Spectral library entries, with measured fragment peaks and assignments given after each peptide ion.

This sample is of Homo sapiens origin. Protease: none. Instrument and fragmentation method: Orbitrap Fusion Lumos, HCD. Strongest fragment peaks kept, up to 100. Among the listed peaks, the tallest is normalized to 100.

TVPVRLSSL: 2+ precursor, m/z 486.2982
120.081	1	?
128.107	1	?
129.102	2	?
132.102	6	y(1)
136.076	3	?
143.118	1	?
169.134	4	internal VP-28
173.128	55	a(2)
189.123	1	?
197.128	2	internal VP
199.180	5	?
201.123	13	b(2)
219.134	4	y(2)
227.175	4	?
277.177	2	b(5)^2
306.695	1	?
311.687	2	?
320.692	4	?
329.697	2	?
353.230	2	internal PVR
363.237	2	?
368.229	2	b(7)-18^2
377.234	3	b(7)^2
386.240	58	y(7)^2
418.240	1	?
436.222	1	?
521.284	1	?
553.346	5	b(5)
575.352	7	y(5)
604.320	3	?
622.367	2	?
631.346	1	?
640.377	10	internal PVRLSS
658.388	4	?
668.409	3	?
674.420	9	y(6)
675.357	3	?
746.395	10	?
753.466	2	b(7)
754.454	1	?
767.480	1	?
771.472	100	y(7)
Confidence in the match: 0.90
Could also be: TVPVRSLSL, probability 0.10

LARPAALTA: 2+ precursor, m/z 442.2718
110.071	1	?
116.071	2	?
120.058	9	?
120.081	2	?
123.117	3	?
126.055	2	?
129.102	2	?
136.076	2	?
141.102	1	internal PA-28
145.097	1	?
152.107	2	?
157.097	8	?
157.134	3	a(2)
169.097	2	internal PA
173.092	8	y(2)-18
183.149	1	?
185.092	4	?
185.129	2	b(2)
187.144	2	internal LT-28
191.103	43	y(2)
195.113	4	?
197.128	1	internal LT-18
201.087	1	?
213.123	23	?
215.139	4	internal LT
224.631	3	?
238.629	7	?
240.134	2	internal PAA
243.638	1	?
264.135	3	?
276.684	1	?
282.145	2	?
286.176	6	y(3)-18
287.155	10	?
290.682	4	b(6)^2
292.166	1	?
310.176	9	?
320.162	2	?
333.227	6	?
341.229	10	b(3)
342.725	1	?
347.224	3	b(7)^2
349.186	1	?
353.217	1	internal PAAL
357.212	1	y(4)-18
361.187	3	?
361.224	1	?
374.745	4	?
379.198	11	?
385.207	2	?
388.742	1	b(8)-18^2
389.217	3	?
397.748	8	b(8)^2
407.229	6	?
410.263	2	?
433.266	14	p-18^2
458.240	3	?
458.276	1	?
476.250	26	?
481.324	2	a(5)
486.272	1	?
504.281	6	?
509.319	8	b(5)
552.362	15	a(6)
555.292	5	?
557.305	1	?
563.328	2	b(6)-17
573.303	19	?
579.372	1	?
580.357	71	b(6)
595.283	1	?
597.382	1	?
601.335	1	?
610.364	1	?
626.401	1	?
652.346	2	?
663.393	2	?
665.446	55	a(7)
670.358	2	?
672.356	2	?
681.405	5	y(7)-18
693.441	100	b(7)
697.436	1	?
699.415	2	y(7)
742.352	1	?
743.356	2	?
750.456	3	?
752.444	3	y(8)-18
766.493	4	a(8)
770.458	1	y(8)
776.479	5	b(8)-18
794.488	6	b(8)
Confidence in the match: 0.99

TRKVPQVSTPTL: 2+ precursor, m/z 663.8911
110.071	4	?
115.087	4	?
120.081	6	?
127.087	4	?
129.066	5	?
129.102	23	?
136.076	9	?
159.091	6	?
169.061	7	?
171.076	8	?
171.112	12	internal TP-28
178.216	5	?
186.087	13	?
187.108	4	internal VS
199.108	38	internal TP
201.123	4	?
213.124	20	?
215.139	4	y(2)-18
226.082	5	?
226.119	17	internal PQ
231.061	8	?
233.149	14	y(2)
242.113	5	?
243.109	7	?
279.097	7	?
288.133	4	?
300.131	7	?
309.156	4	?
312.192	8	y(3)-18
317.156	5	?
325.187	6	internal VPQ
330.202	100	y(3)
336.256	4	?
362.203	5	?
367.260	4	?
386.251	4	b(3)
388.100	4	?
389.102	10	?
390.104	10	?
391.256	4	?
403.237	3	?
405.254	6	b(7)^2
424.257	5	internal VPQV
431.251	12	y(4)
457.325	7	a(4)
467.309	4	b(4)-18
474.193	4	?
481.777	4	?
482.262	4	?
485.322	34	b(4)
495.257	4	?
499.293	19	b(9)^2
505.709	4	?
513.268	5	internal PQVST
525.806	4	?
538.815	8	b(10)-18^2
547.820	4	b(10)^2
589.332	10	?
598.344	7	b(11)^2
598.844	9	b(11)^2 isotope
609.372	4	?
614.744	11	?
617.342	4	?
627.386	34	?
632.311	4	?
635.355	6	?
645.268	4	?
645.337	4	?
645.880	7	?
646.378	10	?
648.265	4	?
654.267	6	?
654.758	8	?
654.888	5	p-18^2
702.414	9	?
710.430	11	b(6)
766.415	4	?
775.727	4	?
781.505	14	a(7)
809.501	31	b(7)
842.462	11	y(8)
861.358	7	?
878.523	6	b(8)-18
891.106	3	?
896.533	17	b(8)
898.537	45	?
912.441	10	?
916.461	4	?
927.473	4	?
947.392	7	?
948.395	10	?
952.567	4	?
953.554	22	?
969.585	39	a(9)
979.570	40	b(9)-18
997.579	92	b(9)
1010.420	4	?
1026.608	3	?
1047.468	6	?
1140.639	5	?
Confidence in the match: 0.99

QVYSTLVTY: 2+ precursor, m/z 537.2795
110.071	6	?
120.081	20	?
129.102	23	?
132.102	8	?
133.065	8	?
136.076	68	immonium Y
149.045	7	?
157.134	13	?
165.055	35	?
166.086	8	?
167.055	5	?
173.128	13	?
178.219	7	?
182.081	100	y(1)
183.113	10	?
185.092	5	?
185.128	11	?
185.165	4	?
187.144	5	?
197.129	6	?
199.181	9	?
200.139	11	a(2)
201.123	10	?
203.103	5	?
210.123	4	b(2)-18
211.108	4	b(2)-17
215.139	11	?
227.175	6	?
228.135	12	b(2)
237.124	12	?
242.150	4	?
243.134	6	?
265.118	14	y(2)-18
281.051	14	?
283.129	89	y(2)
284.161	5	?
293.113	7	?
299.062	44	?
301.060	6	?
341.219	6	?
348.156	8	?
360.029	8	?
364.187	6	y(3)-18
374.171	7	b(3)-17
391.198	9	b(3)
401.242	4	internal STLV
415.037	10	?
415.241	8	?
415.742	17	?
416.037	27	?
433.208	5	?
437.255	5	?
437.736	6	?
447.225	7	?
471.761	4	?
486.879	7	?
504.107	13	?
518.787	14	?
526.230	7	?
543.258	9	?
544.243	8	?
546.293	5	?
561.267	14	b(5)-18
564.302	5	?
575.329	5	?
576.333	7	?
579.275	6	b(5)
656.341	11	?
657.327	10	?
660.418	7	?
661.421	10	?
664.366	6	a(6)
665.352	6	y(6)-18
674.351	20	b(6)-18
675.344	7	?
688.414	12	?
689.417	23	?
692.361	15	b(6)
697.362	7	?
745.429	5	?
746.432	7	?
762.469	8	?
771.448	8	?
772.455	19	?
773.430	6	?
788.384	5	?
789.468	9	?
790.464	23	?
791.439	5	?
791.457	6	?
797.462	12	?
810.444	5	?
829.474	8	?
830.480	13	?
831.470	4	?
847.483	7	?
848.517	7	?
863.521	10	?
873.496	7	?
891.513	18	?
Confidence in the match: 0.99

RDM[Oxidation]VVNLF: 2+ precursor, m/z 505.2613
120.081	27	immonium F
123.117	1	?
129.102	3	?
133.065	2	?
136.076	3	?
166.086	38	y(1)
173.128	2	?
182.081	1	?
183.113	4	?
185.165	3	?
200.139	10	internal NL-28
201.123	1	?
210.089	1	?
213.160	2	?
213.626	1	?
214.119	5	internal VN
216.123	1	?
219.134	2	?
228.134	5	internal NL
229.155	1	?
245.626	8	?
253.119	1	?
259.624	3	b(4)^2
272.135	1	b(2)
279.170	10	y(2)
282.181	3	?
288.029	3	?
295.160	15	?
299.062	1	?
301.059	1	?
309.157	11	b(5)^2
330.182	2	?
334.181	1	?
343.668	3	?
366.179	3	b(6)^2
376.186	2	y(3)-17
378.076	2	?
390.721	5	?
391.743	3	?
397.743	1	?
419.171	8	b(3)
422.721	7	b(7)^2
429.250	1	?
454.242	1	b(4)-64
475.325	1	?
490.245	9	a(4)
518.239	43	b(4)
525.314	2	?
553.310	5	b(5)-64
569.839	6	?
589.313	8	a(5)
617.308	29	b(5)
634.335	1	?
639.357	2	?
644.378	2	?
650.326	2	?
667.352	22	b(6)-64
683.351	4	?
703.356	6	a(6)
714.322	2	b(6)-17
731.351	100	b(6)
752.442	12	?
756.408	1	?
763.413	1	?
780.436	12	b(7)-64
791.445	1	?
796.432	2	?
816.440	25	a(7)
826.424	1	b(7)-18
827.412	2	b(7)-17
844.435	26	b(7)
Confidence in the match: 0.99